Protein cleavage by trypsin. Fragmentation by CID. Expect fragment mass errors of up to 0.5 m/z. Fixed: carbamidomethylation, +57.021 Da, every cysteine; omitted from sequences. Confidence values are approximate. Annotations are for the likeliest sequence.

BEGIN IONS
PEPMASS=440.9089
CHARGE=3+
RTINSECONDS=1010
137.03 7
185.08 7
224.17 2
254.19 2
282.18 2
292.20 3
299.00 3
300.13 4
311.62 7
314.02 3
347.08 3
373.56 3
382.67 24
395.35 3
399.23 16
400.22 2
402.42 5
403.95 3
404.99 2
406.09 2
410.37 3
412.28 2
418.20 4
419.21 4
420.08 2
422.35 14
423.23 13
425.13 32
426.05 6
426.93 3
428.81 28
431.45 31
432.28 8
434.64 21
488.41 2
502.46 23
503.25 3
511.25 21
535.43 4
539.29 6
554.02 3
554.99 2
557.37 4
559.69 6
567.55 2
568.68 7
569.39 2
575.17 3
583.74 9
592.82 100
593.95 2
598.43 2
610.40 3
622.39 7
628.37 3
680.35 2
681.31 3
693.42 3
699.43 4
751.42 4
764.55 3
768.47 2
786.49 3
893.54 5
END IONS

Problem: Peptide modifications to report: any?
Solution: Yes. The peptide carries the following: a heavy SILAC label on K1, a heavy SILAC label on K8 and a heavy SILAC label on R11.

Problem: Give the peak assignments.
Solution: 185.08 is y1 | 382.67 is y7^2 | 399.23 is y3 | 502.46 is b9-H2O^2 or y9-H2O^2 | 511.25 is y9^2 or b9^2 | 535.43 is y4 | 539.29 is b4-H2O | 557.37 is b4 | 583.74 is y10-H2O^2 | 592.82 is y10^2 | 622.39 is y5 | 628.37 is b5 | 681.31 is b6-H2O | 693.42 is y6 | 699.43 is b6 | 764.55 is y7 | 786.49 is b7 | 893.54 is y8

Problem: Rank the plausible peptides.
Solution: {"K(+8)YQEAASK(+8)VDR(+10)": "secure"}

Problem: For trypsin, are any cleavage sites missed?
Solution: No.